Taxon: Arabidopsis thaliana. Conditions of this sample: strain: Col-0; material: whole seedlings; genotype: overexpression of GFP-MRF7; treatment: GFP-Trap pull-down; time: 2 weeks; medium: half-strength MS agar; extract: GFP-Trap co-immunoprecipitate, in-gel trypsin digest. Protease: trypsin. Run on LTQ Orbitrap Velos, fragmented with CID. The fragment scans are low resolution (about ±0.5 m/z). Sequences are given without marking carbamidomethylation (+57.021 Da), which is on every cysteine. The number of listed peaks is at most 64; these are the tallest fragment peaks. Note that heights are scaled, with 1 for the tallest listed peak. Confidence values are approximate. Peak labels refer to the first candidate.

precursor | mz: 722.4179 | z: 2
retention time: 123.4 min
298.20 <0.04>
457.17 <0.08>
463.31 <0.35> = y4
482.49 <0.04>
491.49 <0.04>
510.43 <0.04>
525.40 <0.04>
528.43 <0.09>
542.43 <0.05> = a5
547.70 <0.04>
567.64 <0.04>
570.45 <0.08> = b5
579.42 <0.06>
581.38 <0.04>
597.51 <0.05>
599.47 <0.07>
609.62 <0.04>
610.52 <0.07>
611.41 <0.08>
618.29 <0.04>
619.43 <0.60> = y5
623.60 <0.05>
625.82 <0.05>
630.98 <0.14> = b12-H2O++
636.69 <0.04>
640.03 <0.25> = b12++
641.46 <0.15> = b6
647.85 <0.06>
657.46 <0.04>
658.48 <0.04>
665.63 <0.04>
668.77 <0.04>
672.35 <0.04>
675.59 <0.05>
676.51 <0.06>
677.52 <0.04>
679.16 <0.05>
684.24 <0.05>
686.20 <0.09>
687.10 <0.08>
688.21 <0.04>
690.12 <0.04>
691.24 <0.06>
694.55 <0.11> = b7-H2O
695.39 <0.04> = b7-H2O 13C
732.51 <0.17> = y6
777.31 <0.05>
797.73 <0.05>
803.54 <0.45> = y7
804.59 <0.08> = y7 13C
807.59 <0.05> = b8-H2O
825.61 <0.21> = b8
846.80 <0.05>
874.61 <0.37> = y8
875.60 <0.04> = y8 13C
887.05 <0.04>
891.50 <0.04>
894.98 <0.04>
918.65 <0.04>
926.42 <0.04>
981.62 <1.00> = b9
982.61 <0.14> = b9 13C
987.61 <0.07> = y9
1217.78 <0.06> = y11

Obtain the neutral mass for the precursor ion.
From (m/z − 1.00728) × 2 we get 1442.821 Da.

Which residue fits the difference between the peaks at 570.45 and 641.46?
Delta = 71.01; match: alanine (A) (residue mass 71.04).

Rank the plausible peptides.
LLDDLAALRPTVF
Reliability: firm, 99%

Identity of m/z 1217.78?
At m/z 1217.78: y11, corresponding to the last 11 residues (DDLAALRPTVF), charge 1+.